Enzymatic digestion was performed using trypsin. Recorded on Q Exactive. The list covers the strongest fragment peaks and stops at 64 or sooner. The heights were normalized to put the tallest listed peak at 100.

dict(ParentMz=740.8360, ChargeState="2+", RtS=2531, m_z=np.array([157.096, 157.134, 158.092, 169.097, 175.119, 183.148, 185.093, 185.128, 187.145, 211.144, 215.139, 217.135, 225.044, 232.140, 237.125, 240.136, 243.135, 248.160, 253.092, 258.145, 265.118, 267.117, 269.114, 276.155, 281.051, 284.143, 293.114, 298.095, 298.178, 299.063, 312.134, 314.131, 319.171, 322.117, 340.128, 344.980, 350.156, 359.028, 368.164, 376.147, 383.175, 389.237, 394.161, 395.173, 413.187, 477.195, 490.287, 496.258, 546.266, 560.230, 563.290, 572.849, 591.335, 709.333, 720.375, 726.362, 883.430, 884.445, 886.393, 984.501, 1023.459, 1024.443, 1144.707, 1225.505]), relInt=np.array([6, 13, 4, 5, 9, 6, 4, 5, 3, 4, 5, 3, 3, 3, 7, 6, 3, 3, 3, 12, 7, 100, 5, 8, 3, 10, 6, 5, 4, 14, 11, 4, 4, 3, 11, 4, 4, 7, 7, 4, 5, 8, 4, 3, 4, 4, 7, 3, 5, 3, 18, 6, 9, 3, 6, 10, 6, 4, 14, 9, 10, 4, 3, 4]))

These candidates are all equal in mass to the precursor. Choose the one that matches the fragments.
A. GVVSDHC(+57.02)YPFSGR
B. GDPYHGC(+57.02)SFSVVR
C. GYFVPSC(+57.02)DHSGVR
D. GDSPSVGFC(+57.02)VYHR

Candidate A. Matched b and y fragment ions: 9 for A, 2 for B, 2 for C and 1 for D.

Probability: 0.99
Annotation: b2 157.096; y1-NH3 158.092; y1 175.119; y2 232.140; y3 319.171; y5-NH3 546.266; y5 563.290; y6-NH3 709.333; y6 726.362; y7 886.393; y8 1023.459; y10 1225.505